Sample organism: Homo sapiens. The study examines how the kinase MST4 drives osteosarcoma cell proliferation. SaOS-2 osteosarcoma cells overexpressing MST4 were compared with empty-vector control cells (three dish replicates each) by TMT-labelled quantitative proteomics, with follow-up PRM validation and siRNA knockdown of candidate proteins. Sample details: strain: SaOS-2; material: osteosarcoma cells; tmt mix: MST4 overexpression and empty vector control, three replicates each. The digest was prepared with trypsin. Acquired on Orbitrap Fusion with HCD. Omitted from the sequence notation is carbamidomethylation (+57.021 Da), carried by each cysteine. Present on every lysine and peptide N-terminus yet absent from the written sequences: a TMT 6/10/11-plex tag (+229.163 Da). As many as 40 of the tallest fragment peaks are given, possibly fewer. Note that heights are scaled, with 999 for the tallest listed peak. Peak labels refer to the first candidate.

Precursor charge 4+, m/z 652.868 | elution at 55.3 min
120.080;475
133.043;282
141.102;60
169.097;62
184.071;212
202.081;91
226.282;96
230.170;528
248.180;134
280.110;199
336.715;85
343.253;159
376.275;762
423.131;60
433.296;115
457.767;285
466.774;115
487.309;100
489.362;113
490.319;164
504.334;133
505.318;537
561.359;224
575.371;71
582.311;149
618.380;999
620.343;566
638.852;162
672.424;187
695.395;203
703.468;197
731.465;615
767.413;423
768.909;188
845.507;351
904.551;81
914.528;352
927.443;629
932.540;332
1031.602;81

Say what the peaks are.
- 376.275: y1
- 433.296: y2
- 504.334: y3
- 575.371: y4
- 672.424: y5
- 336.715: y5++
- 582.311: b6++
- 638.852: b7++
- 695.395: b8++
- 768.909: b9++
- 487.309: y3-NH3
- 133.043: imm(C(cam))
- 230.170: cleaved tag

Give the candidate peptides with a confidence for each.
- SKAECEILM[Oxidation]MVGLPAAGK | very likely, 90%
- SKAECEILMM[Oxidation]VGLPAAGK | long shot, 5%
Localization is not certain.

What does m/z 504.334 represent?
Assignment for m/z 504.334: y3, i.e. the last 3 residues (AGK), charge 1+.

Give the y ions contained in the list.
y1, y2, y3, y4 and y5.

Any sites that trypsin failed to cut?
Count: 1. Location: after K2.

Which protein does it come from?
Heterogeneous nuclear ribonucleoprotein U-like protein 1 (HNRNPUL1, Q9BUJ2), residues 417 to 434.